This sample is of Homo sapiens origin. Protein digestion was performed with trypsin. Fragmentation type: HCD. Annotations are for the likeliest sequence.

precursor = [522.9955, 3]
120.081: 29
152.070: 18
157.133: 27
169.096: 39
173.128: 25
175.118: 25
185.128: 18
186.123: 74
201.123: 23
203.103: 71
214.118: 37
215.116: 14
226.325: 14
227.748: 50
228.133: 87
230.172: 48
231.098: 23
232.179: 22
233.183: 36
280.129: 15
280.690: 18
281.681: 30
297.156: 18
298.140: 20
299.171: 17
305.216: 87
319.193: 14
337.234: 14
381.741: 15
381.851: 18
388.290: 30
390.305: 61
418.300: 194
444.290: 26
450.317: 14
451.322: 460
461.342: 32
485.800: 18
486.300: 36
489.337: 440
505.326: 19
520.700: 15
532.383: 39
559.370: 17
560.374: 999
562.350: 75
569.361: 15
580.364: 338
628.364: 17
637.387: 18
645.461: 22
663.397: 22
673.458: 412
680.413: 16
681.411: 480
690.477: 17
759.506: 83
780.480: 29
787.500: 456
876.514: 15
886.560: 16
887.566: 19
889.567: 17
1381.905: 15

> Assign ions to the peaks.
560.374 (b3+), 681.411 (y3+), 451.322 (y1+), 787.500 (b5+), 489.337 (b2+), 673.458 (b4+), 580.364 (y2+), 418.300 (b1+), 305.216 (cleaved tag), 228.133 (int(LN)), 759.506 (a5+), 562.350 (y2-H2O+), 186.123 (int(NV-CO)), 203.103 (int(TE-CO)), 390.305 (a1+), 532.383 (a3+), 214.118 (int(NV)), 461.342 (a2+), 281.681 (y2-H2O++), 780.480 (y4+), 157.133 (int(AL-CO)), 173.128 (int(VT-CO)), 201.123 (int(VT)), 231.098 (int(TE)), 645.461 (a4+), 663.397 (y3-H2O+), 185.128 (int(AL)), 299.171 (int(ALN)), 381.741 (y4-H2O++), 876.514 (y5-H2O+)

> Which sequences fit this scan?
[TMTpro]-LAALNVTEK[TMTpro]
Confidence: 0.99
Alternatives: n/a

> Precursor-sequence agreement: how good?
Computed m/z 522.9952, giving +0.6 ppm error.

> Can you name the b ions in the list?
b1, b2, b3, b4 and b5.

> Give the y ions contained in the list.
y1, y2, y3 and y4.